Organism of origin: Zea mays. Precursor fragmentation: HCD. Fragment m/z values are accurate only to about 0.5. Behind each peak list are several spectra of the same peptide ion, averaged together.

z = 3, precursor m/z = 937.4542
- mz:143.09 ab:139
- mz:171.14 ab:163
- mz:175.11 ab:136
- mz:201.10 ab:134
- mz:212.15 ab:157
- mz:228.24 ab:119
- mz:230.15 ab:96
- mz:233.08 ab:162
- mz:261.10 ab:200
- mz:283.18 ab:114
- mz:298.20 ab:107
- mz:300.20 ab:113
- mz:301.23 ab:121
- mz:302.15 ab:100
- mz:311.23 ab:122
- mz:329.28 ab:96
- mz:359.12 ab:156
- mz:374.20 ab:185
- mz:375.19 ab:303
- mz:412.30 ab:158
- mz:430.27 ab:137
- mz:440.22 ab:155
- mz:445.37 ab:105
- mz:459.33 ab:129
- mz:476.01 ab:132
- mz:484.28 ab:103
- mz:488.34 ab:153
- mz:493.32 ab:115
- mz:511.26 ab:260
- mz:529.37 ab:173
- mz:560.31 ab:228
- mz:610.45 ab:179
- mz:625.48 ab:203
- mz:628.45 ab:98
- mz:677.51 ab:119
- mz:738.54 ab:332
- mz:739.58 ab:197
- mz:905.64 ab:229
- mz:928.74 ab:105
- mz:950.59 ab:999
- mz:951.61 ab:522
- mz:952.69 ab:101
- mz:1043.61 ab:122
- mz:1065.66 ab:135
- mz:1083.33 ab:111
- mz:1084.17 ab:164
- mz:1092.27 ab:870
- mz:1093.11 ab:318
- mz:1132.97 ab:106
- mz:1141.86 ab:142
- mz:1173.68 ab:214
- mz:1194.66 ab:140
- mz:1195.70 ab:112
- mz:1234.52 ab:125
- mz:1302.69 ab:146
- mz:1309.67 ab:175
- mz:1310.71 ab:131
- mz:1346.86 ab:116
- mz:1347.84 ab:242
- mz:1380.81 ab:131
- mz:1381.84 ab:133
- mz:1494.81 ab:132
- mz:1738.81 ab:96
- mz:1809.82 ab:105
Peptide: VAGTAEVPYLADENADEDPDLHITVR (prob. 0.99)
Mods: none
Calculated mass: 2809.3406 Da
Share of listed intensity explained: 61%
Bond coverage: 19 of 25
Order not shown by the fragments: V1-A2, A5-E6, Y9-L10, D12-E13, P19-D20, T24-V25
Peak labels: 175.11 is y1+; 375.19 is y3+; 488.34 is y4+; 625.48 is y5+; 738.54 is y6+; 950.59 is y8+; 476.01 is y8++; 1065.66 is y9+; 1194.66 is y10+; 1309.67 is y11+; 1380.81 is y12+; 1494.81 is y13+; 1738.81 is y15+; 1809.82 is y16+; 905.64 is y16++; 1043.61 is y18++; 1092.27 is y19++; 1141.86 is y20++; 171.14 is b2+; 228.24 is b3+; 329.28 is b4+; 529.37 is b6+; 628.45 is b7+; 311.23 is b4-H2O+; 511.26 is b6-H2O+; 610.45 is b7-H2O+; 143.09 is a2+; 301.23 is a4+; 739.58 is y6+ 13C; 951.61 is y8+ 13C; 1195.70 is y10+ 13C; 1310.71 is y11+ 13C; 1381.84 is y12+ 13C